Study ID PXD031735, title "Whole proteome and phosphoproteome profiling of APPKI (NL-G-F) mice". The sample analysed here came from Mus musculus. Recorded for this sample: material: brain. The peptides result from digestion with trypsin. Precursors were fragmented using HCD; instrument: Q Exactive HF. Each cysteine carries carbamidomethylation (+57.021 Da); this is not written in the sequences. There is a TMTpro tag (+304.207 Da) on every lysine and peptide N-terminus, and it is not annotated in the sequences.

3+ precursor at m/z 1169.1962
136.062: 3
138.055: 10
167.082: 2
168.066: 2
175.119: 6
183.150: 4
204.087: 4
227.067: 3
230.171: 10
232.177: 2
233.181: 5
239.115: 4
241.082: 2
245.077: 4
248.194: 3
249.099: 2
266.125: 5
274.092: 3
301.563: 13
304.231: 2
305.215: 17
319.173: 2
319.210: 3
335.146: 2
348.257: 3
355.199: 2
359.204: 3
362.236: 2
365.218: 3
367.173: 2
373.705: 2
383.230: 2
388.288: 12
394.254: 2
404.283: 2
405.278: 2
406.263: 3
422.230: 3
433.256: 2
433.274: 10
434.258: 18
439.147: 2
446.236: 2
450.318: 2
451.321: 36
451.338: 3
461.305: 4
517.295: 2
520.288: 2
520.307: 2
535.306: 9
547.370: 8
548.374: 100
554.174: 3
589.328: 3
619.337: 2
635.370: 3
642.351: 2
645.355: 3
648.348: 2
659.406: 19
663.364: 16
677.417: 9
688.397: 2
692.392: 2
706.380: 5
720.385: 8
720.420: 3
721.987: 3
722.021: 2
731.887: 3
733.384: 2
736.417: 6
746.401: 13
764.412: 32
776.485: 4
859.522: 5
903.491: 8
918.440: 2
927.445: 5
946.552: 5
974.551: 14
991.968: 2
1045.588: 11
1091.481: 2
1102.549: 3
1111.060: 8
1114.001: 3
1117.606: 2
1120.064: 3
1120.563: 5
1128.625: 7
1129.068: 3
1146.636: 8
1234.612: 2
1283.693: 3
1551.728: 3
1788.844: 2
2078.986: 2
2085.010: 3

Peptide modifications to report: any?
Affirmative: phosphorylation on S11 and oxidation on M20.

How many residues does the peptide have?
24 residues long.

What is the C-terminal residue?
That is lysine (K).

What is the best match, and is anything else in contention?
ETQTPLATHQS[Phospho]EEDEEDEEM[Oxidation]VEPK
Estimated confidence: very high
Lower-ranked matches: -

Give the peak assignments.
m/z 548.374: y2
m/z 451.321: y1
m/z 764.412: b4
m/z 659.406: y3-18
m/z 434.258: b1
m/z 305.215: cleaved tag
m/z 663.364: b3
m/z 974.551: b6
m/z 746.401: b4-18
m/z 1045.588: b7
m/z 677.417: y3
m/z 535.306: b2
m/z 1146.636: b8
m/z 1128.625: b8-18
m/z 736.417: a4
m/z 927.445: b14-98^2+
m/z 946.552: a6
m/z 859.522: y5-64
m/z 266.125: HQ internal
m/z 706.380: b10^2+
m/z 245.077: ED internal
m/z 776.485: y4
m/z 239.115: TH internal
m/z 645.355: b3-18
m/z 635.370: a3
m/z 406.263: a1
m/z 1283.693: b9
m/z 1114.001: b17-98^2+
m/z 227.067: ED-18 internal
m/z 383.230: TPLA internal
m/z 642.351: b9^2+
m/z 520.288: PLATH internal
m/z 991.968: b15-98^2+
m/z 1117.606: y7-64
m/z 367.173: THQ internal
m/z 648.348: PLATHQ internal
m/z 517.295: b2-18

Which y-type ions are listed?
y1, y2, y3 and y4.